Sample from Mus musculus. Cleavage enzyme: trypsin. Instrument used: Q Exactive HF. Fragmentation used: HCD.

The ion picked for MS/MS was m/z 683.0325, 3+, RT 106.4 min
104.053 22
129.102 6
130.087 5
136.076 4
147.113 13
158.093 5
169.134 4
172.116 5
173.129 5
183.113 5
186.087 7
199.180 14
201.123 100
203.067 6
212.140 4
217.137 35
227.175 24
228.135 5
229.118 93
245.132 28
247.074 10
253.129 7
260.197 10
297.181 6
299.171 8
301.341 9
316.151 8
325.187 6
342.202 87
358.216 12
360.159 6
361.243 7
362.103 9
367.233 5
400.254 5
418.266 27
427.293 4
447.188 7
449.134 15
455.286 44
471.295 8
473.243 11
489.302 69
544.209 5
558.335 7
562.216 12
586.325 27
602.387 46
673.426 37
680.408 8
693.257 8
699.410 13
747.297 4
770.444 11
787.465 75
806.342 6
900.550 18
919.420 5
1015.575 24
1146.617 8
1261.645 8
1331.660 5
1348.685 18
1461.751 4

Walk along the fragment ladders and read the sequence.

With m/z 683.0325 and charge 3+, the precursor has a neutral mass of 2046.076 Da.

y series, C-terminal end first, starting from the mass of water plus a proton (19.018):
y1 147.113: +128.095 = K
y2 260.197: +113.084 = L/I
y3 361.243: +101.046 = T
y4 418.266: +57.023 = G
y5 489.302: +71.036 = A
y6 602.387: +113.085 = L/I
y7 673.426: +71.039 = A
y8 787.465: +114.039 = N
y9 900.550: +113.085 = L/I
y10 1015.575: +115.025 = D
y11 1146.617: +131.042 = M
y12 1261.645: +115.028 = D
y13 1348.685: +87.040 = S
y14 1461.751: +113.066 = L/I
Last y ion to whole peptide (MH+): 585.33 = a gap, not read here

b ions: N-terminus first, starting mass one proton (1.007):
b2 229.118: +228.111 = a gap that could be D + L/I, or E + V, or M + P
b3 342.202: +113.084 = L/I
b4 455.286: +113.084 = L/I
b5 586.325: +131.039 = M
b6 699.410: +113.085 = L/I

These steps get as far as {228.111}LLMLSDMDLNALAGTLK, leaving the gaps open. Leu and Ile weigh the same, so both are written L.

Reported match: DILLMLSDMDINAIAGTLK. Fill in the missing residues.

228.111: DI, 228.111 by calculation
The peptide's calculated mass is 2046.074 Da.

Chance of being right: 99%
Fragment annotation:
* 147.113 = y1
* 260.197 = y2
* 361.243 = y3
* 418.266 = y4
* 489.302 = y5
* 602.387 = y6
* 673.426 = y7
* 787.465 = y8
* 900.550 = y9
* 1015.575 = y10
* 1146.617 = y11
* 1261.645 = y12
* 1348.685 = y13
* 1461.751 = y14
* 229.118 = b2
* 342.202 = b3
* 455.286 = b4
* 586.325 = b5
* 699.410 = b6
* 129.102 = y1-H2O
* 130.087 = y1-NH3
* 400.254 = y4-H2O
* 471.295 = y5-H2O
* 770.444 = y8-NH3
* 1331.660 = y13-NH3
* 201.123 = a2
* 427.293 = a4
* 558.335 = a5
* 158.093 = internal NA-CO
* 186.087 = internal NA
* 199.180 = internal IL-CO
* 203.067 = internal SD
* 217.137 = internal LM-CO
* 227.175 = internal IL
* 228.135 = internal IN
* 245.132 = internal LM
* 247.074 = internal DM
* 299.171 = internal INA
* 316.151 = internal LSD
* 358.216 = internal LLM
* 360.159 = internal MDI
* 362.103 = internal DMD
* 447.188 = internal MLSD
* 449.134 = internal SDMD
* 104.053 = immonium M